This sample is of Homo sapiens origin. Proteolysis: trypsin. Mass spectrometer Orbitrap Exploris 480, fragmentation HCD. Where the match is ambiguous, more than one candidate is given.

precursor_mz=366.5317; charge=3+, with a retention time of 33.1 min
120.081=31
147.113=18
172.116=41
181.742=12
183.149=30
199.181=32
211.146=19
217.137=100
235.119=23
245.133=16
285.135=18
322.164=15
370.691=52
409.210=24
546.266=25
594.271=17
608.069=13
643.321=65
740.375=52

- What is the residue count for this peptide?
  9 amino acid residues.

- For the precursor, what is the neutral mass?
  1096.573 Da = 3 × (m/z − 1.00728).

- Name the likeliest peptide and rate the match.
  MILPPHFDK
Posterior probability: 0.99

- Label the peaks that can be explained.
  217.137,a2
643.321,y5
370.691,y6²⁺
740.375,y6
120.081,immonium F
183.149,int LP-CO
546.266,y4
409.210,y3
235.119,int PH
211.146,int LP
285.135,int HF
147.113,y1
594.271,int PPHFD
245.133,b2
322.164,y5²⁺

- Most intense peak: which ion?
  That peak, m/z 217.137, is a2: the first 2 residues (MI), charge 1+, minus CO.